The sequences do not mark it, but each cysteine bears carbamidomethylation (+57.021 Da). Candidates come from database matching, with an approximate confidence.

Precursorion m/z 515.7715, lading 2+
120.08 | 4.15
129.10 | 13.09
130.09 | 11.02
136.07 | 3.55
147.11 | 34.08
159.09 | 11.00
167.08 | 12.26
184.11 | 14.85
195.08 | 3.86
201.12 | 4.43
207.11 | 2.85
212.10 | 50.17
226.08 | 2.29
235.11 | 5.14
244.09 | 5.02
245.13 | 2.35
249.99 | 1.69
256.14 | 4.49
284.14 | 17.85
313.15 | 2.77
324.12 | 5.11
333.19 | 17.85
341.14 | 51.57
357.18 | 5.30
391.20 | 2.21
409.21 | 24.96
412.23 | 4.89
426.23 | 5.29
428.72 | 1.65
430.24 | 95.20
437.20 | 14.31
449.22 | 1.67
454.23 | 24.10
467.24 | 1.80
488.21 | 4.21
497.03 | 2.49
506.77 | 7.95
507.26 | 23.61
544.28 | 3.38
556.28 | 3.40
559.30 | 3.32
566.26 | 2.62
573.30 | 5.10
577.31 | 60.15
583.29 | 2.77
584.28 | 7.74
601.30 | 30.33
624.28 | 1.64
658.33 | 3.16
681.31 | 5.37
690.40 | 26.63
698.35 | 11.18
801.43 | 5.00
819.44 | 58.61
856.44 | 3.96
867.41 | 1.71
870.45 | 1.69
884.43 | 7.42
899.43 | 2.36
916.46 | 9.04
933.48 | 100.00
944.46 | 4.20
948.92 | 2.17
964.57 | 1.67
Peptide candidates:
#1 PNEIFPWK - high
PTMs: none
Backbone bonds with an ion: 7 of 7
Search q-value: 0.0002
From protein: RNA-binding post-transcriptional regulator cip1 (cip1, O42923)
Location: 2-9
Residues the ladder does not order: none
Assignments: 120.08 F immonium | 129.10 y(1)-H2O | 130.09 y(1)-NH3 | 147.11 y(1) | 159.09 W immonium | 184.11 a(2) | 195.08 b(2)-NH3 | 212.10 b(2) | 226.08 int NE-H2O | 244.09 int NE | 245.13 int FP | 256.14 int PW-CO | 284.14 int PW | 313.15 a(3) | 324.12 b(3)-NH3 | 333.19 y(2) | 341.14 b(3) | 357.18 int NEI | 412.23 y(3)-H2O | 426.23 a(4) | 430.24 y(3) | 437.20 b(4)-NH3 | 454.23 b(4) | 467.24 y(7)^2 | 506.77 precursor-H2O^2 | 507.26 precursor-NH3^2 | 559.30 y(4)-H2O | 573.30 a(5) | 577.31 y(4) | 583.29 b(5)-H2O | 584.28 b(5)-NH3 | 601.30 b(5) | 690.40 y(5) | 698.35 b(6) | 801.43 y(6)-H2O | 819.44 y(6) | 856.44 a(7) | 867.41 b(7)-NH3 | 884.43 b(7) | 916.46 y(7)-NH3 | 933.48 y(7)

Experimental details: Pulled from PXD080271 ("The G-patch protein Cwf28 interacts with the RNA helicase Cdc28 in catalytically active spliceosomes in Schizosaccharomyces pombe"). The sample was prepared from Schizosaccharomyces pombe. The study asks which proteins associate with the essential fission yeast G-patch protein Cwf28, to place it within the spliceosome. Native Cwf28-containing complexes were isolated by tandem affinity purification from a TAP-tagged strain and identified by LC-MS/MS. Two biological replicates were each measured in technical duplicate, with no control pulldown. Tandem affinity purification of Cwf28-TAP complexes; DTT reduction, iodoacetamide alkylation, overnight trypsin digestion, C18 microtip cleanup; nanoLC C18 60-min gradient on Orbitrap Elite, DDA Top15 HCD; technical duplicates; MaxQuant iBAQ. The sample: strain: h- cwf28-TAP::KanMX4; genotype: Cwf28 C-terminally TAP-tagged; material: tandem affinity purification eluate from cells; treatment: bait: Cwf28-TAP; medium: YE + 5S, 32 °C; extract: tandem affinity purification, tryptic digest. The digesting enzyme was trypsin. Instrument and fragmentation method: LTQ Orbitrap Elite, HCD.